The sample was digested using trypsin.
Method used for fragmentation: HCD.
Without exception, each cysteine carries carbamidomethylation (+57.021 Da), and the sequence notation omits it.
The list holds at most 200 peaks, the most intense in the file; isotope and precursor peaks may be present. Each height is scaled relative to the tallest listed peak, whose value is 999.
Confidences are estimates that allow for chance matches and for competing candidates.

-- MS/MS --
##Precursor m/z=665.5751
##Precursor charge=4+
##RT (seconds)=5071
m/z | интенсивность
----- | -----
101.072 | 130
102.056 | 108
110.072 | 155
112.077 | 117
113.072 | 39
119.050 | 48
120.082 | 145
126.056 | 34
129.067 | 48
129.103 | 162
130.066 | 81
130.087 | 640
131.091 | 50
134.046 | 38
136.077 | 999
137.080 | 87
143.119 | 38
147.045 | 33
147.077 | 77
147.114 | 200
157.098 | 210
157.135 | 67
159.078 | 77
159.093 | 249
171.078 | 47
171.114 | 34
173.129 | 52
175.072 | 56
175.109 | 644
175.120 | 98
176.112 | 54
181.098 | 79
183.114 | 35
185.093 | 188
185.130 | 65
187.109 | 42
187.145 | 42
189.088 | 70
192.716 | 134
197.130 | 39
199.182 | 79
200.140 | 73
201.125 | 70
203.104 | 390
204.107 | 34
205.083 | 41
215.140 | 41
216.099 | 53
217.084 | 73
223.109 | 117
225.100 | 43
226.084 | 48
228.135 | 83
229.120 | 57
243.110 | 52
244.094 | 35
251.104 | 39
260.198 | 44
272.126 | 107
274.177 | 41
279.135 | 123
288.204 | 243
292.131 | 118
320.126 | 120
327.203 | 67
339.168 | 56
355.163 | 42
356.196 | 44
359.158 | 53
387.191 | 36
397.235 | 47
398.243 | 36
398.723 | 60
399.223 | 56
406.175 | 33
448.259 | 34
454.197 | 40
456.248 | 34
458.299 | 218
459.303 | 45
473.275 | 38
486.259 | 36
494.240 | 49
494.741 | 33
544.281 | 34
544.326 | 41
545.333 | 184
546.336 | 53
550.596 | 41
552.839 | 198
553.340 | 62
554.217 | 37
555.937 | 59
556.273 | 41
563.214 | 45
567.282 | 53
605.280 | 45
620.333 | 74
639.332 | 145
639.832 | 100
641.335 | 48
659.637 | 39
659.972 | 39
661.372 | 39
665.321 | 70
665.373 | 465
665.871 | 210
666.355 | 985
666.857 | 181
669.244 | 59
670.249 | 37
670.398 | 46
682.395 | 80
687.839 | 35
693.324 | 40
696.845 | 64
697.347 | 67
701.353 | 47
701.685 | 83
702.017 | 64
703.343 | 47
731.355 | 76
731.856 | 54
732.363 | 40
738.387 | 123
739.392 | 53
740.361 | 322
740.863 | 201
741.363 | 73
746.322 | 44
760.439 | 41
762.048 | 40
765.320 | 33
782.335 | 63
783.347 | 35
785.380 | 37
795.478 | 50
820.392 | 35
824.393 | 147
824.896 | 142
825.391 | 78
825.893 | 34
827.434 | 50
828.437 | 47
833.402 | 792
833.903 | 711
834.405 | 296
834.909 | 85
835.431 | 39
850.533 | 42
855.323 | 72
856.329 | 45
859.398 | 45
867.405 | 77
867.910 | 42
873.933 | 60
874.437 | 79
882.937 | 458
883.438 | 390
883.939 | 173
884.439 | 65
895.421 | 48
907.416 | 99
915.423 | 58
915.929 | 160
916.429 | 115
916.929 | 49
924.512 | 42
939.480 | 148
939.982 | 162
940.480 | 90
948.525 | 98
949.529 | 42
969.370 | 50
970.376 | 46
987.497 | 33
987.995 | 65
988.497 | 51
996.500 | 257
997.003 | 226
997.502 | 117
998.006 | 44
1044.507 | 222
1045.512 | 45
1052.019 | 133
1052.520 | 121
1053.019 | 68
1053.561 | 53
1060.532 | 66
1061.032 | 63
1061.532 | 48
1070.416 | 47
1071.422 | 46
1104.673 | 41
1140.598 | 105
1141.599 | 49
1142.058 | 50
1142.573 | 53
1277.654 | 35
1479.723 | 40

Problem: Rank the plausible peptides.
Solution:
1. TTSSYQNLVWSDHSQ(+0.98)ELHSPTLK 99%

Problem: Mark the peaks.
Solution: 136.077 = immonium Y, 833.402 = y14++, 833.903 = y14++ 13C, 175.109 = a2, 130.087 = y1-NH3, 882.937 = y15++, 883.438 = y15++ 13C, 203.104 = b2, 740.361 = y13++, 834.405 = y14++ 13C2, 996.500 = y17++, 159.093 = immonium W, 997.003 = y17++ 13C, 458.299 = y4, 740.863 = y13++ 13C, 147.114 = y1, 185.093 = b2-H2O, 545.333 = y5, 883.939 = y15++ 13C2, 129.103 = y1-H2O, 939.982 = y16++ 13C, 110.072 = immonium H, 939.480 = y16++, 824.393 = y14-H2O++, 639.332 = y11++, 824.896 = y14-H2O++ 13C, 1052.019 = y18-NH3++, 101.072 = immonium Q, 1052.520 = y18-NH3++ 13C, 292.131 = int. YQ, 223.109 = int. SY-CO, 997.502 = y17++ 13C2, 102.056 = immonium E, 272.126 = b3-H2O, 1140.598 = y10, 639.832 = y11++ 13C, 940.480 = y16++ 13C2, 137.080 = immonium Y 13C, 834.909 = y14++ 13C3, 228.135 = y6+++, 682.395 = y6, 874.437 = y15-H2O++ 13C, 825.391 = y14-H2O++ 13C2, 147.077 = int. SS-CO, 731.355 = y13-H2O++, 741.363 = y13++ 13C2, 217.084 = int. SQ(+0.98), 189.088 = int. TS, 1053.019 = y18-NH3++ 13C2, 327.203 = int. NLV, 697.347 = y12++ 13C, 1060.532 = y18++, 987.995 = y17-NH3++, 884.439 = y15++ 13C3, 696.845 = y12++, 782.335 = b7, 1061.032 = y18++ 13C, 873.933 = y15-H2O++, 555.937 = y14+++, 175.072 = int. SS, 399.223 = int. SPTL, 731.856 = y13-H2O++ 13C, 176.112 = a2 13C, 1053.561 = y9, 546.336 = y5 13C, 359.158 = b4-H2O, 243.110 = int. QN, 988.497 = y17-NH3++ 13C, 131.091 = y1-NH3 13C, 1142.058 = y19++, 795.478 = y7, 1141.599 = y10 13C, 895.421 = b8, 1061.532 = y18++ 13C2, 171.078 = int. TS-H2O, 459.303 = y4 13C, 998.006 = y17++ 13C3, 356.196 = int. QNL, 260.198 = y2, 225.100 = int. HS, 924.512 = y8, 187.145 = int. TL-CO, 215.140 = int. TL, 556.273 = y14+++ 13C, 1479.723 = y13, 732.363 = y13-H2O++ 13C2, 197.130 = int. TL-H2O, 251.104 = int. SY, 1277.654 = y11, 687.839 = y12-H2O++, 825.893 = y14-H2O++ 13C3, 204.107 = b2 13C, 406.175 = int. YQN, 987.497 = y17-H2O++

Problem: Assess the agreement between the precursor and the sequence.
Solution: The m/z should be 665.5713 in theory, so the error is +5.7 ppm.

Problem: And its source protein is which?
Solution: Protein POF1B (POF1B, Q8WVV4), residues 80 to 102.

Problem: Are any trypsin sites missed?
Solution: No missed cleavages.